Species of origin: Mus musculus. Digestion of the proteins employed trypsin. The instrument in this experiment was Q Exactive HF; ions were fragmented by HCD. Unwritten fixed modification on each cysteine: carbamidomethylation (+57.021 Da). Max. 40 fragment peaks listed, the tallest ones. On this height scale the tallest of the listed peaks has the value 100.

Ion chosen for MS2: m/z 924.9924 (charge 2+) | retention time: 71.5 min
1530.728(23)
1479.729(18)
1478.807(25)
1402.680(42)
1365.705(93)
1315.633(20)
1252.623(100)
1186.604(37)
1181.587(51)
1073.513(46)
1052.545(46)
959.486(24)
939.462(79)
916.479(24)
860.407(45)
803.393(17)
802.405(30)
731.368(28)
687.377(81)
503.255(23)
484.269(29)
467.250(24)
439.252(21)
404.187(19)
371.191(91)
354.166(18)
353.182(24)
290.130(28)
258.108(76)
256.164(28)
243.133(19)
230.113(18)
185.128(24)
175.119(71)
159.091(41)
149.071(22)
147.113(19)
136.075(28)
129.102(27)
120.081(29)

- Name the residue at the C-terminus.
  Residue: arginine (R).

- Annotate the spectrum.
  175.119 -> y1 +R | 687.377 -> y6 | 802.405 -> y7 +N(+0.98) | 939.462 -> y8 +H | 1052.545 -> y9 +I | 1181.587 -> y10 +E | 1252.623 -> y11 +A | 1365.705 -> y12 +L | 258.108 -> b2 +QE | 371.191 -> b3 +L | 353.182 -> b3-18 | 354.166 -> b3-17 | 467.250 -> b4-17 | 230.113 -> a2 | 916.479 -> p-17^2 | 185.128 -> LA internal | 243.133 -> EL internal

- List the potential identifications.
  {"QELILAEIHN(+0.98)GVEQVR": "very high"}

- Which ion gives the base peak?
  That peak, m/z 1252.623, is y11: the last 11 residues (AEIHNGVEQVR), charge 1+.